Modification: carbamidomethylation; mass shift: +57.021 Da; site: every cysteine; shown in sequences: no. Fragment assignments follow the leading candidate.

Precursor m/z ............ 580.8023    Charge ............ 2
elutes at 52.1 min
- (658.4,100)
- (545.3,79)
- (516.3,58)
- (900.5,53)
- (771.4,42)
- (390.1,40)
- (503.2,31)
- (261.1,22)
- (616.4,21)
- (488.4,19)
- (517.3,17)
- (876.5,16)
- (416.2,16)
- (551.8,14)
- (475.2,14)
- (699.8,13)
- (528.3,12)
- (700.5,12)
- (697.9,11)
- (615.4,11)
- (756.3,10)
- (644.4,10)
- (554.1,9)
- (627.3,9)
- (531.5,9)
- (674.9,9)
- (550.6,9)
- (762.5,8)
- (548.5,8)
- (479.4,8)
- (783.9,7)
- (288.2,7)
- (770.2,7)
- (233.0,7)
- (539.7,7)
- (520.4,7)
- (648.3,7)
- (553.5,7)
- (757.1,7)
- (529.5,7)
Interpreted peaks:
- y(2) +LR, 288.2
- y(3) +Q, 416.2
- y(4) +E, 545.3
- y(5) +I, 658.4
- y(6) +I, 771.4
- y(7) +E, 900.5
- b(2) +ME, 261.1
- b(3) +E, 390.1
- b(4) +I, 503.2
- b(5) +I, 616.4
- y(4)-NH3, 528.3
- a(2), 233.0
- a(4), 475.2
Candidate sequences: {"MEEIIEQLR": 0.99}
Elemental formula: C49H85N13O17S
Error: -0.6 ppm
Share of listed intensity explained: 58%
Backbone bonds with an ion: 6 of 8
Neutral mass: 1159.590 Da
Order taken from the database: M1-E2, L8-R9

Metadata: The enzyme used for digestion was trypsin. Fragment masses are of low resolution, good to about 0.5 m/z.